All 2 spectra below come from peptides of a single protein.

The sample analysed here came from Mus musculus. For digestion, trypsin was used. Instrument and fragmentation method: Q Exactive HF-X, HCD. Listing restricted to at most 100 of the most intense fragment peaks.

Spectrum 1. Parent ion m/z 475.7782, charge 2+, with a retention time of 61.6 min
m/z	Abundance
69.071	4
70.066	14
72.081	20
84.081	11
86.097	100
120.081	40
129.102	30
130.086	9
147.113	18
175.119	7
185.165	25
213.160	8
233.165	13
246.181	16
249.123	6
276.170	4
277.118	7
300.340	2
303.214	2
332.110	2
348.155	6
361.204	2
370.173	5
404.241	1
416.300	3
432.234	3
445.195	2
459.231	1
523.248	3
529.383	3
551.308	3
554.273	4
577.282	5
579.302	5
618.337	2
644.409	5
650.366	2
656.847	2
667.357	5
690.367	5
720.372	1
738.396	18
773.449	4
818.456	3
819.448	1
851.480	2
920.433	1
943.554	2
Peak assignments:
y1: 175.119
y4: 554.273
y5: 667.357
y6: 738.396
y7: 851.480
b2: 213.160
a2: 185.165
imm(V): 72.081
imm(L/I): 86.097
Candidate: VIALCLYR
Match confidence: 99%

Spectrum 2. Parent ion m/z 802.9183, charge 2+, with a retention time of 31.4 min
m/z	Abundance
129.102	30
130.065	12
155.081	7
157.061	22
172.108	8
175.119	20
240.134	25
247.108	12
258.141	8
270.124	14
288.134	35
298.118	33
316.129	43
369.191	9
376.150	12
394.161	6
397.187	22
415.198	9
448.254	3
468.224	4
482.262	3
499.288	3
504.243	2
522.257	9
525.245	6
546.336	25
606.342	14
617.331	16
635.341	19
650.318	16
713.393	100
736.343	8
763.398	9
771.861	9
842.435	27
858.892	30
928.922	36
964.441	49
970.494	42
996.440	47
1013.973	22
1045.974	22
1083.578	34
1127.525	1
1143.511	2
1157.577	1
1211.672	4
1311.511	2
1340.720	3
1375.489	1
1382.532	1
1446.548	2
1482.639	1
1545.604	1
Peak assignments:
y1: 175.119
y4: 448.254
y7: 713.393
y8: 842.435
y9: 970.494
y10: 1083.578
y11: 1211.672
y11++: 606.342
y12: 1340.720
b3: 394.161
b4: 522.257
b5: 635.341
b6: 763.398
b10: 1157.577
b2-H2O: 247.108
b3-H2O: 376.150
b4-H2O: 504.243
b5-H2O: 617.331
int. EKLQ: 499.288
Candidate: YTEKLQEPPASSVR
Match confidence: 99%

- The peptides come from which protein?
  Cleavage and polyadenylation specificity factor subunit 1 (Cpsf1, Q9EPU4).

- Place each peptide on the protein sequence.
  YTEKLQEPPASSVR (396-409), VIALCLYR (693-700).

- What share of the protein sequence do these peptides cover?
  22/1441 residues (2%).